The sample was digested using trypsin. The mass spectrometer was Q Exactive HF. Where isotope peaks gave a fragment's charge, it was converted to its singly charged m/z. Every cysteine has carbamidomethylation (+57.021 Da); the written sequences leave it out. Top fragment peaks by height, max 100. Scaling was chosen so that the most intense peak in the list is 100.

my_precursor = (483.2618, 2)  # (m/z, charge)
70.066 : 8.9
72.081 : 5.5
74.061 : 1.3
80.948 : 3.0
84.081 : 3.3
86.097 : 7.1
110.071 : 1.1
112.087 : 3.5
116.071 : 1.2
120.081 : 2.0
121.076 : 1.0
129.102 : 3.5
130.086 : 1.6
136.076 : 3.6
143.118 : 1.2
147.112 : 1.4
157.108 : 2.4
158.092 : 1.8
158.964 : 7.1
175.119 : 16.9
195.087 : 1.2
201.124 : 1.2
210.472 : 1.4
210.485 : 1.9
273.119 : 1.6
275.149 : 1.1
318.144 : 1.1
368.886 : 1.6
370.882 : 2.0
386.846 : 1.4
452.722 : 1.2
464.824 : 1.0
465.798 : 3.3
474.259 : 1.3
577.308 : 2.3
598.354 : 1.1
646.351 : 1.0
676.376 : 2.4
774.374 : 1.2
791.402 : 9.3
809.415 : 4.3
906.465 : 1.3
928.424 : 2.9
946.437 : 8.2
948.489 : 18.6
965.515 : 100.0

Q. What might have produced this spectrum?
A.
1. RYGSIVDR [99%]

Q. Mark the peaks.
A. 175.12: y1 | 646.35: y6 | 809.42: y7 | 577.31: b5 | 676.38: b6 | 791.40: b7 | 157.11: y1-H2O | 158.09: y1-NH3 | 273.12: y2-NH3 | 774.37: b7-NH3 | 474.26: p-H2O^2 | 965.52: p | 72.08: V immonium | 86.10: L/I immonium | 112.09: R-NH3 immonium | 136.08: Y immonium

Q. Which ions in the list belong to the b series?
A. b5, b6 and b7.

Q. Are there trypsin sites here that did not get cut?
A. It contains 1, located after R1.

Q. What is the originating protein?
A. ABC-type dipeptide/oligopeptide/nickel transport system, permease component (NCAV_1567, A0A2K5ASW4), residues 154 to 161.

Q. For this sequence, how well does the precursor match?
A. Against the calculated m/z of 483.2618, the error is 0.0 ppm.